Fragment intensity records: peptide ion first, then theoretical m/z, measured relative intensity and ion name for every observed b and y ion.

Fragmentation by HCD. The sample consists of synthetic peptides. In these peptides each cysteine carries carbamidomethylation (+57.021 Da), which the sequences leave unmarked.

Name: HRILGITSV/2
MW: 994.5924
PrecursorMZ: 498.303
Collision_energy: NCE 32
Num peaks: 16
118.0863 27 y1
205.1183 81 y2
260.6714 3 b4++
289.1821 22 b5++
294.1673 16 b2
306.1660 15 y3
345.7241 31 b6++
396.2480 35 b7++
407.2514 6 b3
439.7640 22 b8++
520.3354 20 b4
577.3569 77 b5
690.4410 100 b6
791.4886 31 b7
858.5407 6 y8
878.5207 13 b8

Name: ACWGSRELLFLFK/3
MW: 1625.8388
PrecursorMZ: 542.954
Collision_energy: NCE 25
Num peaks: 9
147.1128 2 y1
232.0750 20 b2
294.1812 3 y2
554.3337 2 y4
576.8424 2 y9++
605.3531 23 y10++
667.4178 2 y5
698.3928 100 y11++
778.4081 10 y12++

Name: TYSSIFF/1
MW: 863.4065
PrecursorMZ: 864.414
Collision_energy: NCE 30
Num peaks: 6
166.0863 3 y1
265.1183 100 b2
313.1547 41 y2
352.1503 24 b3
439.1823 16 b4
552.2664 7 b5

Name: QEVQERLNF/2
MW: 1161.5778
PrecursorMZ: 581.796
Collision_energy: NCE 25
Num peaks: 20
166.0863 45 y1
258.1085 80 b2
280.1292 37 y2
357.1768 43 b3
385.6932 2 b6++
393.2133 6 y3
403.7114 22 y6++
442.2352 3 b7++
453.2456 24 y7++
485.2354 5 b4
499.2567 44 b8++
549.3143 44 y4
614.2780 2 b5
678.3569 77 y5
770.3792 6 b6
806.4155 98 y6
883.4632 13 b7
905.4839 100 y7
997.5061 4 b8
1034.5265 13 y8

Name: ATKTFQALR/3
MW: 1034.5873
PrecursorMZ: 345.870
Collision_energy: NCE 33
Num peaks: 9
173.0921 5 b2
175.1190 100 y1
288.2030 24 y2
359.2401 33 y3
402.2347 3 b4
432.2585 7 y7++
487.2987 14 y4
634.3671 24 y5
735.4148 54 y6

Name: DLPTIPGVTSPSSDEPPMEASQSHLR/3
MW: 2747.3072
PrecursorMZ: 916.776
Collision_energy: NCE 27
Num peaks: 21
175.1190 2 y1
229.1183 2 b2
326.1711 1 b3
427.2187 8 b4
512.2939 3 y4
540.3028 3 b5
626.8088 15 y11++
727.3846 2 y6
798.4217 3 y7
884.4020 6 y16++
927.4643 2 y8
927.9180 3 y17++
978.4418 4 y18++
1056.4867 2 y20++
1105.0132 100 y21++
1155.5575 3 y10
1161.5552 3 y22++
1252.6102 10 y11
1260.6053 2 y24++
1381.6528 2 y12
1767.7966 2 y16